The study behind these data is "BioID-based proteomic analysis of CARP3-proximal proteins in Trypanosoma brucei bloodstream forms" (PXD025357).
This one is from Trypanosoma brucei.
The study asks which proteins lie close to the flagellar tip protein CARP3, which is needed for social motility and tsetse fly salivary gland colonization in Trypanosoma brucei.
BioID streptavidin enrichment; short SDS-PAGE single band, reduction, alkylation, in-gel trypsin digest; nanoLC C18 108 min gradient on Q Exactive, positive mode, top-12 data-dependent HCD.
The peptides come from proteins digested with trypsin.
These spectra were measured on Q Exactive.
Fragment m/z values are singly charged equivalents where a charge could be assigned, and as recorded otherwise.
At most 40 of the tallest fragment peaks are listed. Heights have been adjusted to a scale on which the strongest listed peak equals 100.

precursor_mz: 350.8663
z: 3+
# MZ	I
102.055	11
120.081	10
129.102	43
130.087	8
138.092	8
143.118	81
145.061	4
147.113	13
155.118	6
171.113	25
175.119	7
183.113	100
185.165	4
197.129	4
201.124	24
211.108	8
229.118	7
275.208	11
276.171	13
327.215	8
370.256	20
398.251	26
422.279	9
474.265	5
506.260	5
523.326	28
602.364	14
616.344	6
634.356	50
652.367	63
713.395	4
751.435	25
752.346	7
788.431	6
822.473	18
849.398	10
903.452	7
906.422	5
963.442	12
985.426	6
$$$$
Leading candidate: EVAVETFKK
How sure: 99%
Other candidates: none
Formula: C48H79N11O15 | Theoretical neutral mass: 1049.5757 Da | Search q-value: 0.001 | Protein: Uncharacterized protein (Tb07.26A24.470, Q57X86) | Observed mass: 1049.577 Da | Order not fixed by the main ion series: E1-V2
Fragment annotation: y1+ at 147.113 | y2+ at 275.208 | y3+ at 422.279 | y4+ at 523.326 | y5+ at 652.367 | y6+ at 751.435 | y7+ at 822.473 | b2+ at 229.118 | y1-H2O+ at 129.102 | y1-NH3+ at 130.087 | y5-H2O+ at 634.356 | b2-H2O+ at 211.108 | a1+ at 102.055 | a2+ at 201.124 | int. ETFK at 506.260 | imm F at 120.081